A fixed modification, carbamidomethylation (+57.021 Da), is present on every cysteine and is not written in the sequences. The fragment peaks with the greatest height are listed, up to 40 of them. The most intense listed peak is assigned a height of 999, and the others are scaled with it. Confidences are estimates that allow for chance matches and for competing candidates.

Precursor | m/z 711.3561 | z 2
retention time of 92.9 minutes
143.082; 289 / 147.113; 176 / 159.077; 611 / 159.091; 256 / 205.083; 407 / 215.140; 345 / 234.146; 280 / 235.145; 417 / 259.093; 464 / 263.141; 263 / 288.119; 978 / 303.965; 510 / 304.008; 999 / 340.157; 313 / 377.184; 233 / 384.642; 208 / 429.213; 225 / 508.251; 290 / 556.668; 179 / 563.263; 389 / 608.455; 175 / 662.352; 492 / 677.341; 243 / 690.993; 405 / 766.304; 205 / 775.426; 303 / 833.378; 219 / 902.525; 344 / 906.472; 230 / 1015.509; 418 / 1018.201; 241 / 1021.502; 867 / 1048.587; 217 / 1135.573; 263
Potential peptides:
1. SAEIDMIWEISK - very high, 99%
Chemical formula: C63H100N14O21S
Calculated monoisotopic mass: 1420.6908 Da
Precursor error: +4.8 ppm
Bonds covered: 7 of 11
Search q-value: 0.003
Protein: NADH dehydrogenase [ubiquinone] flavoprotein 1, mitochondrial (ndufv1, Q6AZA2)
Residues: 437-448
Neutral mass: 1420.698 Da
Residues the ladder does not order: S1-A2, M6-I7, W8-I10
Assigned peaks: 147.113 is y1; 234.146 is y2; 662.352 is y5; 906.472 is y7; 1021.502 is y8; 159.077 is b2; 288.119 is b3; 429.213 is int. IWE; 159.091 is W immonium

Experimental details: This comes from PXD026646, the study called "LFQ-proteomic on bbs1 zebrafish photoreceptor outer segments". Source organism: Danio rerio. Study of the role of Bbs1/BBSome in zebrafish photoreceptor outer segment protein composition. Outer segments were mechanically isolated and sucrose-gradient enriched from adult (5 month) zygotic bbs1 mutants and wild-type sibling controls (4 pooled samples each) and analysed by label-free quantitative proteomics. Conditions of this sample: material: photoreceptor outer segments (retina); genotype: bbs1 knockout; time: adult, 5 months; extract: sucrose gradient enriched outer segments. The protein sample was treated with trypsin for digestion. The instrument was Q Exactive HF, and the fragmentation method was HCD.